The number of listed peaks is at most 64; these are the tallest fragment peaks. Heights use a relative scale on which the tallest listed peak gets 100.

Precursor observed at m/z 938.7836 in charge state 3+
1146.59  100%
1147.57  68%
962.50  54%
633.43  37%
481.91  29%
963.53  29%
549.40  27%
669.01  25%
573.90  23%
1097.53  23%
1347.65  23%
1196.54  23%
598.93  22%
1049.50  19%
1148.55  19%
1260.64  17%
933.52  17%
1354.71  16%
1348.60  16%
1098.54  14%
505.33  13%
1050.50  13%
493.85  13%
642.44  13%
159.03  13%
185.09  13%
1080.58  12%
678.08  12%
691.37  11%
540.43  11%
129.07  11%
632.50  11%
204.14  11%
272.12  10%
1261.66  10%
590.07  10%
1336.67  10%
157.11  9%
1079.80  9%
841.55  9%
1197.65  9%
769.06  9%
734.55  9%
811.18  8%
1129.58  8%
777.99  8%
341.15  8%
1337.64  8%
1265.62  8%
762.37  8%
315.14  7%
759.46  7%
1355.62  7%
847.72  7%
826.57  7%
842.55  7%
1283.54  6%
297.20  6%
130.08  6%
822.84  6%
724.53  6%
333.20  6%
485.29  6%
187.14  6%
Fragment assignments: y2 = 204.14, y3 = 333.20, y5 = 505.33, y7 = 691.37, y8 = 762.37, y10 = 962.50, y10++ = 481.91, y11 = 1049.50, y12 = 1146.59, y12++ = 573.90, y13 = 1260.64, y14 = 1347.65, b7 = 841.55, b8++ = 485.29, b9 = 1097.53, b9++ = 549.40, b10 = 1196.54, b10++ = 598.93, b11 = 1283.54, b11++ = 642.44, b12 = 1354.71, b12++ = 678.08, b13++ = 734.55, b14++ = 777.99, y2-NH3 = 187.14, y3-H2O = 315.14, y12-NH3 = 1129.58, b11-H2O = 1265.62, b11-H2O++ = 633.43, b12-H2O = 1336.67, b14-H2O++ = 769.06, a2 = 272.12, W immonium = 159.03, y10 13C = 963.53, y11 13C = 1050.50, b9 13C = 1098.54, y12 13C = 1147.57, b10 13C = 1197.65, y13 13C = 1261.66, y14 13C = 1348.60, b12 13C = 1355.62
Top candidate: LWTHTSDQQVSAISNPSPCASVTAEGK, probability 0.99
Calculated monoisotopic mass: 2813.3290 Da | Share of listed intensity explained: 76% | Backbone bonds with an ion: 16 of 26 | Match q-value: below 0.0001 | Organism: Mus musculus

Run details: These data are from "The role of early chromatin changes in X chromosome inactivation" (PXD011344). Sample origin: Mus musculus. Digestion of the proteins employed trypsin. The spectra come from Orbitrap Fusion, and fragmentation was by HCD. Fragment tolerance: 0.5 m/z.